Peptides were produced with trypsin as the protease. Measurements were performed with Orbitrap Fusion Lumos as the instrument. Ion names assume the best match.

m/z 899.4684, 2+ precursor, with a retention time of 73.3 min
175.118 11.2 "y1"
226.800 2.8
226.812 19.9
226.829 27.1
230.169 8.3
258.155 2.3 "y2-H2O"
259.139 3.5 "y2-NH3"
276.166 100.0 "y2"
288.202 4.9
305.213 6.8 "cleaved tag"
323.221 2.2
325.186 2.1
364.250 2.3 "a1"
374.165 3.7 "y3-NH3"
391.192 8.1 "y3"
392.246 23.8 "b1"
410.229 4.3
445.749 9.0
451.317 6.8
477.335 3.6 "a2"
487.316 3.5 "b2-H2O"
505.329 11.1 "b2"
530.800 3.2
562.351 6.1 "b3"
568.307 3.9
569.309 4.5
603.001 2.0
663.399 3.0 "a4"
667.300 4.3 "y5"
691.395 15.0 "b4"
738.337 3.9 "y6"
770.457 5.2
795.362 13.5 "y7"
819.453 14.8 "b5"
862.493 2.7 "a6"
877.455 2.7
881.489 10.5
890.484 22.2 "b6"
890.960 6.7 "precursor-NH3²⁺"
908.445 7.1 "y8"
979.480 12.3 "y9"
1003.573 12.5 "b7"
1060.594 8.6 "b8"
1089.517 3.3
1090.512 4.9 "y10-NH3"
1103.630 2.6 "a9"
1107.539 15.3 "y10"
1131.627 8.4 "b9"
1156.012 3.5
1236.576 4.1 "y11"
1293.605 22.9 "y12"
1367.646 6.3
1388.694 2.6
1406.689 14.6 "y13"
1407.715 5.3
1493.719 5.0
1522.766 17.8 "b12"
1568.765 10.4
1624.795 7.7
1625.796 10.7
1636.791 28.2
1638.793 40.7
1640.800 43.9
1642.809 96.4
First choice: [TMTpro]-SLGEQALGAFEDTR (secure, 99%)
PTMs: a TMTpro tag on the N-terminus
Theoretical neutral mass: 1796.9229 Da
Precursor mass error: -0.4 ppm
Share of listed intensity explained: 51%
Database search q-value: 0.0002
Precursor neutral mass: 1796.922 Da